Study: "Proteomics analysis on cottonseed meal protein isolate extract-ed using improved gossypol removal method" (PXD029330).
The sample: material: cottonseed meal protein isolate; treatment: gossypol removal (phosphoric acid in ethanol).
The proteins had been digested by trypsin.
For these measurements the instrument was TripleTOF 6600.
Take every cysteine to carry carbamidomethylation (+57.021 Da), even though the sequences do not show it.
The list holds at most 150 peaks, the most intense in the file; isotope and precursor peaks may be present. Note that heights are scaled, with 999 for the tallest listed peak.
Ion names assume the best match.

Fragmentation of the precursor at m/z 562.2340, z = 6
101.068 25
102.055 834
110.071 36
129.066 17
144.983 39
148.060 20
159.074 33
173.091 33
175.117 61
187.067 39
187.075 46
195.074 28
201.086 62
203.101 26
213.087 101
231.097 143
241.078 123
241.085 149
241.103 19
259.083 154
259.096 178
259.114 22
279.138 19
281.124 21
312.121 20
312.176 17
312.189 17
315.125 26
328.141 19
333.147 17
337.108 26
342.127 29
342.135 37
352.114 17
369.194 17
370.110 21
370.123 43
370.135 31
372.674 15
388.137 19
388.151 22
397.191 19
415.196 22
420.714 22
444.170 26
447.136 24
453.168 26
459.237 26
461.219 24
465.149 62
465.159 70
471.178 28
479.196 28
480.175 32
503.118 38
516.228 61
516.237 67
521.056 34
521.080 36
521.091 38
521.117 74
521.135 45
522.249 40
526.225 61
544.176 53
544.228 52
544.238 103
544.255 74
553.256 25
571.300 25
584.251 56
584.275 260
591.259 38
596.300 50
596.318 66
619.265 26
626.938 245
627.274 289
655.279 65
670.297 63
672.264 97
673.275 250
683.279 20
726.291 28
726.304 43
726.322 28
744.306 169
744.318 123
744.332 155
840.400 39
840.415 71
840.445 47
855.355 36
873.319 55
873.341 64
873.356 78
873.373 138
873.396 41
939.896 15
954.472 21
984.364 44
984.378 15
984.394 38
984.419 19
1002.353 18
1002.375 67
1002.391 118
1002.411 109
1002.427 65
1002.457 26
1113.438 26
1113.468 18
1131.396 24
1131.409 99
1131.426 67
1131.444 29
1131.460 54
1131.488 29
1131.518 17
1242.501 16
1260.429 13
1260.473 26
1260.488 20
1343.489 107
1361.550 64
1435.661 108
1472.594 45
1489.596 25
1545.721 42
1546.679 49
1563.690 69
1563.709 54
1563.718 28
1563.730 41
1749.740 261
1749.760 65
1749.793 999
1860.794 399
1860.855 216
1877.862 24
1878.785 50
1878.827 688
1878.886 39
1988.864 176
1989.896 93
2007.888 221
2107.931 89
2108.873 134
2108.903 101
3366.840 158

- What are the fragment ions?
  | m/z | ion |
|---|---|
| 1749.793 | y_14 |
| 102.055 | a_1 |
| 1878.827 | y_15 |
| 1860.794 | y_15-H2O |
| 627.274 | y_15+++ iso1 |
| 673.275 | b_5 |
| 626.938 | y_15+++ |
| 2007.888 | y_16 |
| 231.097 | internal ET |
| 744.318 | b_6 |
| 1002.411 | b_8 |
| 1435.661 | y_11 |
| 544.238 | b_4 |
| 2108.903 | y_17 |
| 213.087 | internal ET-H2O |
| 672.264 | b_11-H2O++ |
| 1989.896 | y_16-H2O |
| 873.356 | b_7 |
| 840.415 | y_6 |
| 655.279 | b_5-H2O |
| 1361.550 | b_11 |
| 201.086 | internal EA |
| 526.225 | b_4-H2O |
| 175.117 | y_1 |
| 596.300 | y_4 |
| 1546.679 | y_12-NH3 |
| 1472.594 | b_12-H2O |
| 370.123 | internal EEE-H2O |
| 726.304 | b_6-H2O |
| 1545.721 | y_12-H2O |
| 984.394 | b_8-H2O |
| 110.071 | imm(H) |
| 855.355 | b_7-H2O |
| 173.091 | internal EA-CO |
| 1131.444 | b_9 |
| 1563.718 | y_12 |
| 459.237 | y_3 |
| 1113.438 | b_9-H2O |
| 444.170 | internal EGEQ |
| 203.101 | internal ET-CO |
| 420.714 | y_6++ |
| 415.196 | b_3 |
| 954.472 | y_7 |
| 1260.488 | b_10 |
| 328.141 | b_5-H2O++ |
| 388.137 | internal EEE |
| 312.176 | y_2 |

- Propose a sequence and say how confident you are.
  - EREEEAEEEETEEGEQEQSHNPFHFHR [90%]

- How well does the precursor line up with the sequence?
  The theoretical m/z is 562.2387, which gives an error of -8.4 ppm.

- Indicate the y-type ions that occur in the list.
  y1, y2, y3, y4, y6, y7, y11, y12, y14, y15, y16 and y17.

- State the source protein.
  Vicilin C72 (P09801), residues 160 to 186 (shared; other genes: 4).